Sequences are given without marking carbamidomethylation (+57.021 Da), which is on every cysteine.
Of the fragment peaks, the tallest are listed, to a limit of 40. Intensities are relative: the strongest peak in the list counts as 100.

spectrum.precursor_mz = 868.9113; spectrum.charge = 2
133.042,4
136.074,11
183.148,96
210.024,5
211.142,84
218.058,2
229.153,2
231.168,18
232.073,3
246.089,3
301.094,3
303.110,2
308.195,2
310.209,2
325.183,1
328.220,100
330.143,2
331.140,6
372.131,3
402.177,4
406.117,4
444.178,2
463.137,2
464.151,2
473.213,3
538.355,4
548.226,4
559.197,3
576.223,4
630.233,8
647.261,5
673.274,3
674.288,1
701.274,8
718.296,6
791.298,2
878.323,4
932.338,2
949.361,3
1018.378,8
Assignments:
231.168  y2
328.220  y3
538.355  y5
246.089  b2
406.117  b3
463.137  b4
576.223  b5
647.261  b6
718.296  b7
878.323  b8
949.361  b9
310.209  y3-H2O
559.197  b5-NH3
630.233  b6-NH3
701.274  b7-NH3
932.338  b9-NH3
1018.378  b10-H2O
548.226  a5
183.148  internal PI-CO
211.142  internal PI
218.058  internal CG
232.073  internal AC
303.110  internal AAC
308.195  internal PIP
331.140  internal CGL
402.177  internal CGLA
133.042  immonium C(cam)
136.074  immonium Y
Assignment: NMCGLAACASYPIPLV, 99%
Molecular formula: C75H121N19O22S3
Calculated mass: 1735.8096 Da
Matched intensity: 93%
Protein match: Pro-cathepsin H (CTSH, P09668)
Residues: 320-335
Residues the ladder does not order: N1-M2, S10-Y11, P12-I13, L15-V16

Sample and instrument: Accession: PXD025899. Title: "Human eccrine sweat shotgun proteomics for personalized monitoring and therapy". Species sampled: Homo sapiens. Sample details: material: eccrine sweat; clinical group: healthy. Proteins were digested with trypsin. Run on Q Exactive Plus. Peaks come from MaxQuant's processed lists, in which most multiply charged fragments are given as 1+.